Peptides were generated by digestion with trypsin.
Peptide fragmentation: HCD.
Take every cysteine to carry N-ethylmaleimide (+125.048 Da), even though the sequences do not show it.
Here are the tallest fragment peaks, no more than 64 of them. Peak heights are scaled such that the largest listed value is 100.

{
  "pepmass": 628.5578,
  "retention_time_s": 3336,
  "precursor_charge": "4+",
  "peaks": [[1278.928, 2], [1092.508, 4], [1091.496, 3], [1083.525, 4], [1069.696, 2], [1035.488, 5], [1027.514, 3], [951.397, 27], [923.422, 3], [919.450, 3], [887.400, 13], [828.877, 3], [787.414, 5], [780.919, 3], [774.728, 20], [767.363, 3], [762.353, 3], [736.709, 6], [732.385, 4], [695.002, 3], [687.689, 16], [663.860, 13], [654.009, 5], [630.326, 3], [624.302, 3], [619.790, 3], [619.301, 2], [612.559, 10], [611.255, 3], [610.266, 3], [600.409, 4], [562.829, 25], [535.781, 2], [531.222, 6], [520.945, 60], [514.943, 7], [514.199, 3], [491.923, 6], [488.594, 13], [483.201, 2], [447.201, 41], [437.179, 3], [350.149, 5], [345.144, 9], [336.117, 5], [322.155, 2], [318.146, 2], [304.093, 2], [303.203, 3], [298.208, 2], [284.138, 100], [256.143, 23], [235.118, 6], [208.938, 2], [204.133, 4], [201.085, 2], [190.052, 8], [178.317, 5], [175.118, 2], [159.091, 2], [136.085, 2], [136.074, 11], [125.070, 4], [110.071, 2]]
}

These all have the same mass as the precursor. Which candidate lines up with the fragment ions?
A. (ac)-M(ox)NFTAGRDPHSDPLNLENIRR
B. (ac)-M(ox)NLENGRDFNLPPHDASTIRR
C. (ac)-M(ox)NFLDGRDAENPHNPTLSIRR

A
Ion matches (b and y): 15 for A, 5 for B and 6 for C.

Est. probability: 99%
Fragment ions: {"imm H": 110.071, "y1": 175.118, "b1": 190.052, "b2": 304.093, "DPHS internal": 437.179, "y12^3": 488.594, "y13^3": 520.945, "y9^2": 562.829, "parent-64^4": 612.559, "parent-17^4": 624.302, "y16^3": 630.326, "y17^3": 654.009, "y11^2": 663.860, "y18^3": 687.689, "y12^2": 732.385, "y19^3": 736.709, "y20^3": 774.728, "y13^2": 780.919, "b8-64": 887.400, "b8": 951.397}